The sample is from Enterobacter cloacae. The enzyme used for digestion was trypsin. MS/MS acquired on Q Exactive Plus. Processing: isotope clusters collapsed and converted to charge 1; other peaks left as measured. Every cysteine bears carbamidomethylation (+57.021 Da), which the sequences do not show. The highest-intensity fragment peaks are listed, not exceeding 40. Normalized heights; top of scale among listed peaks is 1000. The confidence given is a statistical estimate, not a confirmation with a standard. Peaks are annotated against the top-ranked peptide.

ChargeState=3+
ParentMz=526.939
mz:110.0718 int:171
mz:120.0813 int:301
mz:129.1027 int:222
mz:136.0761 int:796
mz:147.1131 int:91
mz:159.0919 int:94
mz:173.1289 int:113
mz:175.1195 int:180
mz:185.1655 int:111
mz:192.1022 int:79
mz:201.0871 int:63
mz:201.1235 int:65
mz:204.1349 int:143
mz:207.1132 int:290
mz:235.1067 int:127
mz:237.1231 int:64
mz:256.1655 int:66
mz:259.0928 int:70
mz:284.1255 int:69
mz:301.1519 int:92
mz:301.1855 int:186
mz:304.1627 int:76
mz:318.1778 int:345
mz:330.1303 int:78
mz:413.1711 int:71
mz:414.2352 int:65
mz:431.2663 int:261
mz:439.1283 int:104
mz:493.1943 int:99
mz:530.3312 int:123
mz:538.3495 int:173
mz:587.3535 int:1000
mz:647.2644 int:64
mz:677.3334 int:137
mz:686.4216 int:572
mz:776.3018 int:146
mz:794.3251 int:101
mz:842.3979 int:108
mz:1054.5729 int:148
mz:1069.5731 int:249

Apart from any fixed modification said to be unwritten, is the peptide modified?
Modifications to report: none.

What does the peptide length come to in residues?
15 residues.

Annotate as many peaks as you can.
y1 +K	147.1131
y2 +G	204.1349
y3 +N	318.1778
y4 +I	431.2663
y5 +V	530.3312
y6 +G	587.3535
y7 +V	686.4216
b2 +AY	235.1067
b4 +EE	493.1943
b7 +AET	794.3251
y1-H2O	129.1027
y3-NH3	301.1519
y4-NH3	414.2352
a2	207.1132
int(TV-CO)	173.1289
int(EA)	201.0871
int(TV)	201.1235
int(VVG)	256.1655
int(EE)	259.0928
int(EEA)	330.1303
imm(Y)	136.0761

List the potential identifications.
AYEEAETVVGVINGK
Chance of being right: 99%

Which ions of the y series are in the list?
y1, y2, y3, y4, y5, y6 and y7.

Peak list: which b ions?
b2, b4 and b7.

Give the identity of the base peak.
The peak at m/z 587.3535 belongs to y6, i.e. the last 6 residues (GVINGK), charge 1+.

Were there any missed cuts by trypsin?
No missed sites.